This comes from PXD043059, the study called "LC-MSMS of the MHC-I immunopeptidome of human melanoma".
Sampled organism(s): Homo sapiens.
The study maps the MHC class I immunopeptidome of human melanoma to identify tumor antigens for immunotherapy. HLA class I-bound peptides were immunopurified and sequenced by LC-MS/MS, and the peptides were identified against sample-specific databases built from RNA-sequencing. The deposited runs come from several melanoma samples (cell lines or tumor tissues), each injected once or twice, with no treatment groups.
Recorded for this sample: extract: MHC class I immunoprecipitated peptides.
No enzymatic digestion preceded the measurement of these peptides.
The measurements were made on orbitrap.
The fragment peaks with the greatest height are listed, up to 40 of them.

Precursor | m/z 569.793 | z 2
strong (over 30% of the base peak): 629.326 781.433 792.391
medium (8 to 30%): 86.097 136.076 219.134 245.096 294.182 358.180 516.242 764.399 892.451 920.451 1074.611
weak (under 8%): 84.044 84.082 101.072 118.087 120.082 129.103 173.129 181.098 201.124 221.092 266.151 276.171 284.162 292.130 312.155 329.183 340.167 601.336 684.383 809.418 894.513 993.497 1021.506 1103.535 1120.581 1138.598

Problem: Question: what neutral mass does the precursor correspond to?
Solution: 1137.571 Da, found by subtracting 1.00728 from the m/z and multiplying the difference by 2.

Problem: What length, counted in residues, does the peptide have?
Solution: The peptide has 9 residues.

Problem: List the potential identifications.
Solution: RETEIYQTV
Chance of being right: 99%

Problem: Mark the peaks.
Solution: 118.087 (y1+), 219.134 (y2+), 516.242 (b4+), 629.326 (b5+), 792.391 (b6+), 920.451 (b7+), 1021.506 (b8+), 201.124 (y2-H2O+), 329.183 (y3-H2O+), 601.336 (a5+), 764.399 (a6+), 892.451 (a7+), 993.497 (a8+), 84.044 (E-H2O immonium), 86.097 (L/I immonium), 101.072 (Q immonium), 136.076 (Y immonium)

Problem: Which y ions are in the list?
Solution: y1 and y2.

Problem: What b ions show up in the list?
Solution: b4, b5, b6, b7 and b8.

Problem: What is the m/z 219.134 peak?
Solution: For m/z 219.134, the assignment is y2+: the last 2 residues (TV), charge 1+.